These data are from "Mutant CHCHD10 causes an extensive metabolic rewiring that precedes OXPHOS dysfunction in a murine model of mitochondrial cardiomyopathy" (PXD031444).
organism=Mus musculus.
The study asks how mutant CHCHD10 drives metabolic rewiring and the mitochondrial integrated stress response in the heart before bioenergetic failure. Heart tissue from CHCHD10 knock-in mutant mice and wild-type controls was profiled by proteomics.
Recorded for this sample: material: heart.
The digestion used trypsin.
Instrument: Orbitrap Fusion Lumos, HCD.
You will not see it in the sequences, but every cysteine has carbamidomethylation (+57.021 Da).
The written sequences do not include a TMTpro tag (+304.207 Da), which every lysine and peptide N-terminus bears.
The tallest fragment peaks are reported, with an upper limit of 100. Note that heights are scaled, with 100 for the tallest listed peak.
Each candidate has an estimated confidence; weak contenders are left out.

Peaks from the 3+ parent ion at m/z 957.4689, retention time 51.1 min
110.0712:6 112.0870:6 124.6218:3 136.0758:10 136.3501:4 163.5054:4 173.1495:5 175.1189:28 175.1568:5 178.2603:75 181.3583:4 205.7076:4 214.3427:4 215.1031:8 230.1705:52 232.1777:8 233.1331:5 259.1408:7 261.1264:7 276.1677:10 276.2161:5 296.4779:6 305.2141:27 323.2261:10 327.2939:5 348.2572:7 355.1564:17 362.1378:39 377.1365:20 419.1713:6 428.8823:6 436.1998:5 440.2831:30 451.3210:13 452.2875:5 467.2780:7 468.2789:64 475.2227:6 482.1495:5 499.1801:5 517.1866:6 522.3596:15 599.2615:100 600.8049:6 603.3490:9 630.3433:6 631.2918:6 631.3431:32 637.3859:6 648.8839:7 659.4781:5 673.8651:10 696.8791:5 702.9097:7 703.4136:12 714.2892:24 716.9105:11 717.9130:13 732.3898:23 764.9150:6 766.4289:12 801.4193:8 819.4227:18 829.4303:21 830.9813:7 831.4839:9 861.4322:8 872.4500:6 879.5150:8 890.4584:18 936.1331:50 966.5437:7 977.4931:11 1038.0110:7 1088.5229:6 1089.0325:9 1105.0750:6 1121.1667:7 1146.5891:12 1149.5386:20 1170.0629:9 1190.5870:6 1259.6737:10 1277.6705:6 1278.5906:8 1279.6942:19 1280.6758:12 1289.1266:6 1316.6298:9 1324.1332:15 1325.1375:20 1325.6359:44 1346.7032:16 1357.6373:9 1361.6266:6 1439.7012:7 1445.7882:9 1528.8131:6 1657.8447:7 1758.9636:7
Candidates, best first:
  YYTSASGDEM[Oxidation]VSLKDYCTR	99%
Molecular formula: C111[13C]14H194N26[15N]4O42S2 | Calculated mass: 2869.3759 Da | Mass error: +3.1 ppm | Share of listed intensity explained: 47% | Backbone bonds with an ion: 17 of 18 | Organism: Mus musculus | Measured neutral mass: 2869.385 Da | Residues the ladder does not order: G7-D8
Fragment assignments:
  175.1189 y1
  276.1677 y2
  436.1998 y3
  599.2615 y4
  714.2892 y5
  1146.5891 y6
  1259.6737 y7
  630.3433 y7^2
  1346.7032 y8
  673.8651 y8^2
  1445.7882 y9
  861.4322 y11^2
  468.2789 b1
  631.3431 b2
  732.3898 b3
  819.4227 b4
  890.4584 b5
  977.4931 b6
  1149.5386 b8
  1278.5906 b9
  259.1408 y2-NH3
  419.1713 y3-NH3
  1528.8131 y10-CH4SO
  829.4303 y11-CH4SO^2
  801.4193 b4-H2O
  872.4500 b5-H2O
  1361.6266 b10-CH4SO
  1289.1266 b17-H2O^2
  440.2831 a1
  603.3490 a2
  936.1331 precursor-CH4SO^3
  112.0870 immonium R-NH3
  136.0758 immonium Y
  305.2141 whole tag